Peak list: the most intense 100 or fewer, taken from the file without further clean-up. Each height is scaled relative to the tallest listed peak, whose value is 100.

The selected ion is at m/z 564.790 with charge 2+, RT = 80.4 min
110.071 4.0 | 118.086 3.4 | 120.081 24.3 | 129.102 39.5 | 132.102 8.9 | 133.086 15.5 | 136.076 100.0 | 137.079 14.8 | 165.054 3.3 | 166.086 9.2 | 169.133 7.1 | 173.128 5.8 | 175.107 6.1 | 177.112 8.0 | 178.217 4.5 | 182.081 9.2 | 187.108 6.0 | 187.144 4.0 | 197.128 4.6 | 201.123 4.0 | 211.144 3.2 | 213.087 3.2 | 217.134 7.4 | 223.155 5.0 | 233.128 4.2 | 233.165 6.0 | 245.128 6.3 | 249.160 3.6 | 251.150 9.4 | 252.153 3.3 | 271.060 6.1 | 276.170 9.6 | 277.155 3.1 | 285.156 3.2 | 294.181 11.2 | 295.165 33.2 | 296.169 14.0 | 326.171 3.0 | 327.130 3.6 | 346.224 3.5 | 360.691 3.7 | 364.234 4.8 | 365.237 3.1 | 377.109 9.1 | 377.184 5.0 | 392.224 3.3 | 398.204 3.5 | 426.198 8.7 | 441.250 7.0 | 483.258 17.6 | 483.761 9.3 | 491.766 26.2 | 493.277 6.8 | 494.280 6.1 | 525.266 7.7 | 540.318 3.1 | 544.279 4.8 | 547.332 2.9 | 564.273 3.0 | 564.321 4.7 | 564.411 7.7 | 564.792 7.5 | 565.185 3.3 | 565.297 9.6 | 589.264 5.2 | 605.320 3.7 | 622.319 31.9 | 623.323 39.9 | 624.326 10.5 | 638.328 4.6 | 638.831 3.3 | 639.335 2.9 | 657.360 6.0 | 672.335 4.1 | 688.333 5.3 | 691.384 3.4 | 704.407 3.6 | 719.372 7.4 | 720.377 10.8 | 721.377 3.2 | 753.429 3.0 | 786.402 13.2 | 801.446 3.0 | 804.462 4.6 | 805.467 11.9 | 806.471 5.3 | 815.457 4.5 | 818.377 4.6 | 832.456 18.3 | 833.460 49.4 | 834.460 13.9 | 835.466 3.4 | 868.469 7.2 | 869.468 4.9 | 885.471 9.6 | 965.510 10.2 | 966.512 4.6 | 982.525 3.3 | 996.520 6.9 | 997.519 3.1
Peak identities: 166.086: y1 | 294.181: y2 | 441.250: y3 | 540.318: y4 | 753.429: y6 | 965.510: y8 | 483.258: y8^2 | 589.264: b5 | 688.333: b6 | 276.170: y2-H2O | 277.155: y2-NH3 | 818.377: b7-NH3 | 233.128: a2 | 564.792: p^2 | 327.130: int PDN | 426.198: int PDNV | 525.266: int PDNVV | 672.335: int PDNVVF | 120.081: immonium F | 136.076: immonium Y | 137.079: immonium Y M+1 | 483.761: y8^2 M+1 | 565.297: p^2 M+1 | 966.512: y8 M+1
What it could be:
1. YPDNVVFKF: confident
Modified residues: none
Cleavages seen: 6 of 8
Species: Homo sapiens
Stretches of unproven order: P2-D3, N4-V5
Probable second peptide in the scan: HLLEEPIYL, 2+, precursor 563.81. Ions: 132.102: y1 | 251.150: b2 | 295.165: y2 | 364.234: b3 | 493.277: b4 | 622.319: b5 | 719.372: b6 | 832.456: b7

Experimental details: The sample under study is from Homo sapiens. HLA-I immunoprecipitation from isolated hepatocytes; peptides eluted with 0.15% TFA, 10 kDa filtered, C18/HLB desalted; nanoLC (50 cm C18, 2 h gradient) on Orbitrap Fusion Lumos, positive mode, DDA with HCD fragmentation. Experimental condition: extract: HLA-I bound peptides (immunoprecipitation). Measurement was carried out with no protease digestion. The instrument in this experiment was Orbitrap Fusion Lumos; ions were fragmented by HCD.